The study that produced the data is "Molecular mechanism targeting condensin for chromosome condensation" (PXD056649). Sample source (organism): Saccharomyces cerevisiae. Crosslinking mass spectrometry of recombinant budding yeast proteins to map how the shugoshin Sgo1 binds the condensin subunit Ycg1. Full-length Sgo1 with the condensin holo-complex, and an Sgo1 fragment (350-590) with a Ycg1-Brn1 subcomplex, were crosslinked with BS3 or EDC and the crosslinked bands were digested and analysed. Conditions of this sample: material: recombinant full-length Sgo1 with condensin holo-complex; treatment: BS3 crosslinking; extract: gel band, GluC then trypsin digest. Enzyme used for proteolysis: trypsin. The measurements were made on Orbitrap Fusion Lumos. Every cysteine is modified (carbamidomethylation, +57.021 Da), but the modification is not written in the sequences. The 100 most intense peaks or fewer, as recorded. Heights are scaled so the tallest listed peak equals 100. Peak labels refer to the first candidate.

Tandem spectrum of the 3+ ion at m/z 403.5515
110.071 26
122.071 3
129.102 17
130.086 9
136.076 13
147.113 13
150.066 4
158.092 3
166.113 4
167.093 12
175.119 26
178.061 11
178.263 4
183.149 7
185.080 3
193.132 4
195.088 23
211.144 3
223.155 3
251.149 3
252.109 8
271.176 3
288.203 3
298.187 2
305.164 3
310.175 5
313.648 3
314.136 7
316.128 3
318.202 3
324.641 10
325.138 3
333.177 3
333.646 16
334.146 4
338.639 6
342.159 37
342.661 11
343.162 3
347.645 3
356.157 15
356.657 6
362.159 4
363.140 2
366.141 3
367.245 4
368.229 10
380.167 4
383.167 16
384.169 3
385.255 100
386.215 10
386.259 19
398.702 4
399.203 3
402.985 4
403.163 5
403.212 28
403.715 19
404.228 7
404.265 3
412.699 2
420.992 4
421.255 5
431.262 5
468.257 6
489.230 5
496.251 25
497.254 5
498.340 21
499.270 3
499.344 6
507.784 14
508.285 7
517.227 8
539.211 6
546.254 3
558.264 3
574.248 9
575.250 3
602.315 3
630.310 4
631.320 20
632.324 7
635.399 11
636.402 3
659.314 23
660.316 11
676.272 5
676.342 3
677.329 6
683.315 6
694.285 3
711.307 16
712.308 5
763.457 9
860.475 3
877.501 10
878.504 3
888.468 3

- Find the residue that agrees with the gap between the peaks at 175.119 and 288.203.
  The spacing comes out at 113.084. That corresponds to leucine or isoleucine (L/I), residue mass 113.084.

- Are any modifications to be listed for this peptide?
  No, nothing to report.

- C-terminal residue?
  R = arginine.

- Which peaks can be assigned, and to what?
  y1 = 175.119, y2 = 288.203, y3 = 385.255, y3²⁺ = 193.132, y4 = 498.340, y5 = 635.399, y5²⁺ = 318.202, y6 = 763.457, y7 = 877.501, y8²⁺ = 507.784, b2 = 195.088, b5 = 574.248, b6 = 711.307, b6²⁺ = 356.157, b7²⁺ = 412.699, y1-NH3 = 158.092, y2-NH3 = 271.176, y3-H2O = 367.245, y3-NH3 = 368.229, y7-NH3 = 860.475, y8-NH3²⁺ = 499.270, b3-H2O = 314.136, b6-NH3 = 694.285, b6-NH3²⁺ = 347.645, a2 = 167.093, a5 = 546.254, a6 = 683.315, internal IP-CO = 183.149, internal IP = 211.144, internal HI-CO = 223.155, internal HI = 251.149, internal HN = 252.109, internal HNQ = 380.167, internal HHNQ = 517.227, Imm-H = 110.071, b6²⁺ isotope = 356.657, y3 isotope = 386.259, y4 isotope = 499.344, y8²⁺ isotope = 508.285, b5 isotope = 575.250, y5 isotope = 636.402, b6 isotope = 712.308, y7 isotope = 878.504

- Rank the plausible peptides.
  - GHHNQHIPIR: 99%

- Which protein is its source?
  Vacuolar protein sorting-associated protein 64 (VPS64, Q03944), residues 333 to 342.

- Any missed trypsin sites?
  None present.

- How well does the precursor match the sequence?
  Error +0.3 ppm vs. calculated m/z 403.5514.

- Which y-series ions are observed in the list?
  y1, y2, y3, y4, y5, y6, y7 and y8.